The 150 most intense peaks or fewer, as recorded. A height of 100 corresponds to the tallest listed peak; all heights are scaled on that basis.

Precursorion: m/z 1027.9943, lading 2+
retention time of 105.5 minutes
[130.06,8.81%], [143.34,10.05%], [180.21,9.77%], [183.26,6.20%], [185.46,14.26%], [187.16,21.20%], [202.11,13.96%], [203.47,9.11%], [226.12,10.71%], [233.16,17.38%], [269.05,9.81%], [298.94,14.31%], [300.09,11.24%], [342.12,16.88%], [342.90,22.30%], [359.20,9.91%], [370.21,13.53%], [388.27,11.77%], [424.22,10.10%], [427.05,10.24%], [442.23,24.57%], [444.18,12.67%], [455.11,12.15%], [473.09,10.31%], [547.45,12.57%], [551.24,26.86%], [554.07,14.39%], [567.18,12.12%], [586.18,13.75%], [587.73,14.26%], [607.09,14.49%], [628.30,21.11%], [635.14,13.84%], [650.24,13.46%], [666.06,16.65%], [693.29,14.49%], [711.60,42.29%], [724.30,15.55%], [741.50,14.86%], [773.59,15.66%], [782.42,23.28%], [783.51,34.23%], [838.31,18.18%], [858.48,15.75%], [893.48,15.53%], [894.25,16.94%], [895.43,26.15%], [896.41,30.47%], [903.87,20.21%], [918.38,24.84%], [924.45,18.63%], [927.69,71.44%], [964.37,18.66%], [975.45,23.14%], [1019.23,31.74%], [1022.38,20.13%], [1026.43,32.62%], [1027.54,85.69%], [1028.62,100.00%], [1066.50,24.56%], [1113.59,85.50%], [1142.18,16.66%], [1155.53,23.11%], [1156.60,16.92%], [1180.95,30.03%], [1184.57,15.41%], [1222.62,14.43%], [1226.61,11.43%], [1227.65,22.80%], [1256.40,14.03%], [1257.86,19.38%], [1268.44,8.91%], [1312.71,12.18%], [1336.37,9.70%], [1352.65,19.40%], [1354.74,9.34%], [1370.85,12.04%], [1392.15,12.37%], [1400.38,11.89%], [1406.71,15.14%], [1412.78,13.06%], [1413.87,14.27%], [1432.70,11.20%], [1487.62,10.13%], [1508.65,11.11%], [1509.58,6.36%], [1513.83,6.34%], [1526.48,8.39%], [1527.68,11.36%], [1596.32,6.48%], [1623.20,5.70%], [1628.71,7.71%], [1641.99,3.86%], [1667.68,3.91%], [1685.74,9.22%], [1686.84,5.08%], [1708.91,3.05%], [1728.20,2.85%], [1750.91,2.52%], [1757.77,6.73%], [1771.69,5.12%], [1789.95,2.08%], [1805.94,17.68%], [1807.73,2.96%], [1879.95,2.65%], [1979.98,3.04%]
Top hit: SNPAGTDWISMIAC[+57.0215]PIGHK (confident, 99%)
Modifications: carbamidomethylation on C14 | Theoretical neutral mass: 2053.9714 Da | Bond coverage: 13 of 18 | Species: Danio rerio
Labelled peaks:
551.24: y5
711.60: y6
782.42: y7
895.43: y8
1113.59: y10
1226.61: y11
1412.78: y12
1527.68: y13
1628.71: y14
1685.74: y15
927.69: y17(2+)
202.11: b2
298.94: b3
370.21: b4
427.05: b5
1771.69: b17
130.06: y1-17
693.29: y6-18
1667.68: y15-18
924.45: b9-18
1256.40: b12-17
1487.62: b14-17
342.12: a4
1019.23: precursor-18(2+)
1413.87: y12+i

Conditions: The specimen is from Danio rerio. Protein cleavage by trypsin. Setup: LTQ Orbitrap, HCD. Fragment m/z values are accurate only to about 0.5.